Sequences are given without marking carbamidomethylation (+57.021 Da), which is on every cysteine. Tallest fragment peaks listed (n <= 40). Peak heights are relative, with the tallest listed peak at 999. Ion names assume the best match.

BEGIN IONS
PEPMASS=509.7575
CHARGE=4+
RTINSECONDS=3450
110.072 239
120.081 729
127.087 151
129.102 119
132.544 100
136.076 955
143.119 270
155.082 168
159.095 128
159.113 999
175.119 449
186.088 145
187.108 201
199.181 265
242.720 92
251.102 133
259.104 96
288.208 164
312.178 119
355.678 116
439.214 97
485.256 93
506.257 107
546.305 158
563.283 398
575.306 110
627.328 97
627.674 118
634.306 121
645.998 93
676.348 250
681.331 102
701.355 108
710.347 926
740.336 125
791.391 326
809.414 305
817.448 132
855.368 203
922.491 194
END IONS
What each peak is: Imm-H 110.072, Imm-F 120.081, internal GP-CO 127.087, internal GP 155.082, a2 159.113, y1 175.119, internal GQ 186.088, b2 187.108, y2 312.178, y6^2+ 355.678, y4 506.257, y5 563.283, y14-H2O^2+ 701.355, y6 710.347, y7 809.414, y8 922.491
Peptide matches:
- SVEFGPGPGTGQLVFGGHHR | 90%
Modified residues: none
Theoretical neutral mass: 2035.0024 Da
Error: -0.7 ppm
Source protein: Multimerin-2 (MMRN2, Q9H8L6)
Location: 875-894
Termini: one end was not made by the enzyme

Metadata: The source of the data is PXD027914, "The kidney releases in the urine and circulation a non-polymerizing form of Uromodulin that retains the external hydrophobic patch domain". Sample: Homo sapiens. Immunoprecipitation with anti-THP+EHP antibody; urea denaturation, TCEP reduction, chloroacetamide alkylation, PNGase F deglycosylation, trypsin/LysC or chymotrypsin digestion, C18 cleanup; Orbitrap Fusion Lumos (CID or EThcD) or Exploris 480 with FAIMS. Conditions of this sample: material: urine; method: Orbitrap Exploris 480, FAIMS 3 compensation voltages, 180 min gradient. Peptides were produced with trypsin as the protease. Note that fragmentation was by HCD.